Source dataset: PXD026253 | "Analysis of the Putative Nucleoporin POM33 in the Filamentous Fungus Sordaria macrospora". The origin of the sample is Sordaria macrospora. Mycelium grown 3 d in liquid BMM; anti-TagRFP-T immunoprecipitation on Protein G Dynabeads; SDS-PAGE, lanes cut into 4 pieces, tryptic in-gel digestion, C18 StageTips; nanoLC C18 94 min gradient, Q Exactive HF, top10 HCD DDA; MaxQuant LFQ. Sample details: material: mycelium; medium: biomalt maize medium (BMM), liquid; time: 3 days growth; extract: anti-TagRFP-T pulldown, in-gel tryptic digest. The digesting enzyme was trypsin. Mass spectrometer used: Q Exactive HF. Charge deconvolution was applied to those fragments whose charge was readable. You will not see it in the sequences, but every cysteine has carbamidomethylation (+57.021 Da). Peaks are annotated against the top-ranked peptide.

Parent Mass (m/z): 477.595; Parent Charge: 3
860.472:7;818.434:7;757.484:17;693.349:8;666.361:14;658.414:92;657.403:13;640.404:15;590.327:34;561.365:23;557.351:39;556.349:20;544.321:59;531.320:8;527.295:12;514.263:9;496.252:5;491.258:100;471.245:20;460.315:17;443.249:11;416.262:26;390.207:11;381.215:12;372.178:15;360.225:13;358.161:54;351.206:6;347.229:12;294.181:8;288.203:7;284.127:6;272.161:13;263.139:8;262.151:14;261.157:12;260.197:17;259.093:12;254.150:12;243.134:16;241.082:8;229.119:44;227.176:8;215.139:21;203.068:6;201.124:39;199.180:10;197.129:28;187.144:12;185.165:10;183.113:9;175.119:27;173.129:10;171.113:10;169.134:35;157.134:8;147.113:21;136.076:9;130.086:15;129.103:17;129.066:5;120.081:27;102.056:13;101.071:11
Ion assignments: 175.12 y1 +R | 262.15 y2 +S | 390.21 y3 +Q | 491.26 y4 +T | 590.33 y5 +V | 818.43 y7 +DL | 514.26 b5 | 496.25 b5-H2O | 101.07 Imm-Q
Hits:
- NTQGLVDLVTQSR [strong]
PTMs: none; Monoisotopic mass: 1429.7525 Da; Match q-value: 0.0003; Protein match: PCI domain-containing protein (SMACR_02340, A0A8S8ZYV4); Residues: 63-75; Taxon: Sordaria macrospora
Looks chimeric with: VEEIVSDPTLSLK (3+), giving 147.11 y1 | 229.12 b2 | 260.20 y2 | 347.23 y3 | 358.16 b3 | 460.32 y4 | 471.25 b4 | 561.37 y5 | 658.41 y6 | 860.47 y8